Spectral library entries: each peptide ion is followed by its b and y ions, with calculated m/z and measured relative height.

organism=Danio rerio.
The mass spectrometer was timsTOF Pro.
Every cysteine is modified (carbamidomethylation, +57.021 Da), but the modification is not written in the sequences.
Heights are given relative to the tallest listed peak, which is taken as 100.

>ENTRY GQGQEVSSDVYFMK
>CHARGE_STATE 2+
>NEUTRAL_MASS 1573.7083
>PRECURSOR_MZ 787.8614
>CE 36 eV
|mass/charge|Abundance|ion|
|---:|---:|---:|
|243.109|64|b3+|
|278.153|78|y2+|
|371.167|99|b4+|
|425.222|12|y3+|
|500.210|37|b5+|
|588.285|58|y4+|
|599.278|37|b6+|
|686.310|14|b7+|
|687.353|16|y5+|
|773.342|67|b8+|
|802.380|14|y6+|
|888.369|12|b9+|
|889.412|14|y7+|
|976.444|100|y8+|
|987.438|26|b10+|
|1075.513|14|y9+|
|1204.555|75|y10+|

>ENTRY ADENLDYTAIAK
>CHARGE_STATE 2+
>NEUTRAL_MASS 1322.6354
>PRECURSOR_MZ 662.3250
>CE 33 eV
|mass/charge|Abundance|ion|
|---:|---:|---:|
|218.150|26|y2+|
|316.114|60|b3+|
|331.234|12|y3+|
|402.271|25|y4+|
|430.157|80|b4+|
|503.319|71|y5+|
|543.241|62|b5+|
|658.268|49|b6+|
|666.382|26|y6+|
|781.409|100|y7+|
|821.331|11|b7+|
|894.493|46|y8+|
|993.416|13|b9+|
|1008.536|38|y9+|
|1137.579|14|y10+|
|1252.606|22|y11+|

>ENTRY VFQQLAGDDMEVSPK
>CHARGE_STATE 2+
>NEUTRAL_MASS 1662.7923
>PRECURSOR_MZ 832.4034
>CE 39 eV
|mass/charge|Abundance|ion|
|---:|---:|---:|
|247.144|38|b2+|
|331.198|100|y3+|
|375.203|32|b3+|
|430.266|17|y4+|
|503.261|29|b4+|
|559.309|22|y5+|
|616.345|82|b5+|
|687.382|76|b6+|
|690.349|43|y6+|
|744.404|41|b7+|
|805.376|9|y7+|
|859.431|29|b8+|
|920.403|28|y8+|
|974.458|18|b9+|
|977.424|45|y9+|
|1048.462|77|y10+|
|1161.546|15|y11+|
|1234.541|18|b11+|
|1289.604|34|y12+|
|1333.609|8|b12+|

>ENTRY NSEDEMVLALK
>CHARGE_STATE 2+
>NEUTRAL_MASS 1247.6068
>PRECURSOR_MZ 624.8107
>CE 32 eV
|mass/charge|Abundance|ion|
|---:|---:|---:|
|202.082|57|b2+|
|260.197|32|y2+|
|331.125|38|b3+|
|331.234|100|y3+|
|444.318|53|y4+|
|446.152|7|b4+|
|543.386|55|y5+|
|575.194|52|b5+|
|674.427|46|y6+|
|706.235|21|b6+|
|803.470|47|y7+|
|805.303|6|b7+|
|918.387|30|b8+|
|918.496|16|y8+|
|989.424|7|b9+|
|1047.539|15|y9+|
|1134.571|6|y10+|

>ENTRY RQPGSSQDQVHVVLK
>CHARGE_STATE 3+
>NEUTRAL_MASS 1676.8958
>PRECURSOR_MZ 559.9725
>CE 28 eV
|mass/charge|Abundance|ion|
|---:|---:|---:|
|220.124|48|b4++|
|260.197|38|y2+|
|263.640|41|b5++|
|285.167|33|b2+|
|298.200|57|y5++|
|307.156|34|b6++|
|347.734|35|y6++|
|359.265|41|y3+|
|371.186|35|b7++|
|382.220|9|b3+|
|428.699|98|b8++|
|439.241|16|b4+|
|458.334|56|y4+|
|469.277|41|y8++|
|492.728|74|b9++|
|526.273|49|b5+|
|533.306|41|y9++|
|542.263|42|b10++|
|576.822|34|y10++|
|595.393|100|y5+|
|610.792|98|b11++|
|613.305|82|b6+|
|620.338|29|y11++|
|660.326|74|b12++|
|694.461|22|y6+|
|697.375|30|y13++|
|709.860|49|b13++|
|741.364|20|b7+|
|761.405|7|y14++|
|766.402|17|b14++|
|822.520|30|y7+|
|856.391|40|b8+|
|937.547|8|y8+|
|984.449|9|b9+|
|1083.518|31|b10+|

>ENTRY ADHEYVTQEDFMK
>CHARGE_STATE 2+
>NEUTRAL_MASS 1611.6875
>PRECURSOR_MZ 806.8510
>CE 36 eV
|mass/charge|Abundance|ion|
|---:|---:|---:|
|278.153|15|y2+|
|324.130|100|b3+|
|425.222|19|y3+|
|453.173|63|b4+|
|540.249|7|y4+|
|616.236|10|b5+|
|669.291|16|y5+|
|715.305|18|b6+|
|797.350|9|y6+|
|816.352|24|b7+|
|898.398|14|y7+|
|944.411|9|b8+|
|997.466|16|y8+|
|1160.529|4|y9+|
|1188.480|4|b10+|
|1289.572|8|y10+|
|1335.549|3|b11+|
|1466.589|8|b12+|

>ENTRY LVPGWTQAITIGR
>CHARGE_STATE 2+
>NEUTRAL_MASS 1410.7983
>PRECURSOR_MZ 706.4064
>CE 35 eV
|mass/charge|Abundance|ion|
|---:|---:|---:|
|213.160|17|b2+|
|232.140|45|y2+|
|345.224|34|y3+|
|446.272|16|y4+|
|559.356|49|y5+|
|630.393|100|y6+|
|654.361|13|b6+|
|758.452|57|y7+|
|859.500|65|y8+|
|1045.579|16|y9+|
|1102.600|7|y10+|
|1199.653|42|y11+|

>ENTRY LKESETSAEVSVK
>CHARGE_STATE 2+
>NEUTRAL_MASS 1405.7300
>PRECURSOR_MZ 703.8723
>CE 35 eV
|mass/charge|Abundance|ion|
|---:|---:|---:|
|242.186|72|b2+|
|246.181|14|y2+|
|333.213|52|y3+|
|371.229|100|b3+|
|432.282|47|y4+|
|458.261|35|b4+|
|561.324|27|y5+|
|587.304|60|b5+|
|632.361|12|y6+|
|688.351|33|b6+|
|719.393|24|y7+|
|820.441|12|y8+|
|846.420|12|b8+|
|949.484|13|y9+|
|975.463|37|b9+|
|1036.516|56|y10+|
|1165.558|47|y11+|

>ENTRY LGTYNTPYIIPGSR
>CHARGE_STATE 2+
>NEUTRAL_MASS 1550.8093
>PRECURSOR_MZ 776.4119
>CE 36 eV
|mass/charge|Abundance|ion|
|---:|---:|---:|
|272.160|15|b3+|
|319.172|12|y3+|
|416.225|100|y4+|
|435.224|18|b4+|
|529.309|40|y5+|
|549.267|15|b5+|
|642.393|17|y6+|
|650.314|27|b6+|
|747.367|6|b7+|
|805.457|9|y7+|
|902.509|86|y8+|
|910.430|13|b8+|
|1003.557|11|y9+|
|1023.515|5|b9+|
|1117.600|10|y10+|
|1136.599|5|b10+|
|1280.663|4|y11+|